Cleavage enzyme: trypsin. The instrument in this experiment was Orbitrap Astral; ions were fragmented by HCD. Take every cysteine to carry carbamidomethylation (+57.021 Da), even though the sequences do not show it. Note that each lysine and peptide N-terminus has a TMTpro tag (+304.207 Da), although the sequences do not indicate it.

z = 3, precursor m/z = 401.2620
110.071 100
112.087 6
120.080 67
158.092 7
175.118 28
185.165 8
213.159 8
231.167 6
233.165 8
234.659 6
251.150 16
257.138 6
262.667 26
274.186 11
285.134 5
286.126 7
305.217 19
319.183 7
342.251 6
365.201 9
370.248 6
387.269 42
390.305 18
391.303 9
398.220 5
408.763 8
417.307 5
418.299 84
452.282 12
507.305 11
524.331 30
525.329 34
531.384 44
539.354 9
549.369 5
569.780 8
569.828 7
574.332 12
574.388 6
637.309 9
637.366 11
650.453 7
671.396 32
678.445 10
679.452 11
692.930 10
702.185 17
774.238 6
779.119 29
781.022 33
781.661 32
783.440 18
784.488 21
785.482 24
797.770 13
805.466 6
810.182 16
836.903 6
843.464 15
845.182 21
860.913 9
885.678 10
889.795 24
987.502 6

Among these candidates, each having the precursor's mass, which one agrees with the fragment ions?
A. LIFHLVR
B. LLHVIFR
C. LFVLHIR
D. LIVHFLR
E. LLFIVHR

A = LIFHLVR. Counting the matched b and y ions gives 10 for A, 5 for B, 3 for C, 5 for D and 8 for E.

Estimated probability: 0.99
Assigned peaks: 175.118 y1, 274.186 y2, 387.269 y3, 524.331 y4, 262.667 y4++, 671.396 y5, 784.488 y6, 418.299 b1, 531.384 b2, 678.445 b3, 158.092 y1-NH3, 370.248 y3-NH3, 507.305 y4-NH3, 390.305 a1, 650.453 a3, 185.165 internal LV-CO, 213.159 internal LV, 251.150 internal HL, 257.138 internal FH-CO, 285.134 internal FH, 398.220 internal IFH, 110.071 imm(H), 112.087 imm(R-NH3), 120.080 imm(F)